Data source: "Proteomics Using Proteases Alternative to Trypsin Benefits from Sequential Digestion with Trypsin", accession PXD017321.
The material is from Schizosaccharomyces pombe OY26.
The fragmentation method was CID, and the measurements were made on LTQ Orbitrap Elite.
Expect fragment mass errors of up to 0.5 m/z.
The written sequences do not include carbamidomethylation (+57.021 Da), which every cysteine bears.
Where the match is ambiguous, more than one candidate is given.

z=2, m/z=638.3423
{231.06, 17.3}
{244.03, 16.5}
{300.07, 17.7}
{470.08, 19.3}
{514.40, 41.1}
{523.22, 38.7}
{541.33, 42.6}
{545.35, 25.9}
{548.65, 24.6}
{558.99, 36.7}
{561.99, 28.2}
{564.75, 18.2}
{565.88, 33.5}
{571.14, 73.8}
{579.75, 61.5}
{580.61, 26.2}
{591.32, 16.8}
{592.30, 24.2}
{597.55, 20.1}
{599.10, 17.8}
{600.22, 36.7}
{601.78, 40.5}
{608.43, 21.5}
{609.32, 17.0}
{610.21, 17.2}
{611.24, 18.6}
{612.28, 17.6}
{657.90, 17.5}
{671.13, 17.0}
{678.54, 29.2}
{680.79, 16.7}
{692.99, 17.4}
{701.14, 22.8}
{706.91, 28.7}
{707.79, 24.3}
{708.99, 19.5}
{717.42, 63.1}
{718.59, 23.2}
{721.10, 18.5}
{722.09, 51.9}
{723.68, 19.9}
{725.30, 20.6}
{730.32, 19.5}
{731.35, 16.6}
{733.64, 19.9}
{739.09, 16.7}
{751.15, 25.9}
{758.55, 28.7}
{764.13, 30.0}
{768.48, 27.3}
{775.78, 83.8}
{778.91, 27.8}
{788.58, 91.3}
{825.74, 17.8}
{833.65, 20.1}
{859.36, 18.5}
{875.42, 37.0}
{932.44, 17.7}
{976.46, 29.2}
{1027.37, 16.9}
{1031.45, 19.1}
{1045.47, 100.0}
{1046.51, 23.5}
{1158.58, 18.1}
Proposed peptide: DALTSAN(deam)GKSVIV (confidence 90%)
Mods: deamidation on N7 | Chemical formula: C54H94N14O21 | Monoisotopic mass: 1274.6718 Da | Precursor mass error: -1.4 ppm | Bond coverage: 8 of 12 | Organism: Schizosaccharomyces pombe
Peak assignments:
y2: 231.06
b3: 300.07
b5-H2O: 470.08
b11++: 523.22
y5: 545.35
b12++: 579.75
y7: 717.42
y7 isotope: 718.59
y8: 788.58
b9: 859.36
y9: 875.42
y10: 976.46
b11-H2O: 1027.37
b11: 1045.47
b11 isotope: 1046.51
b12: 1158.58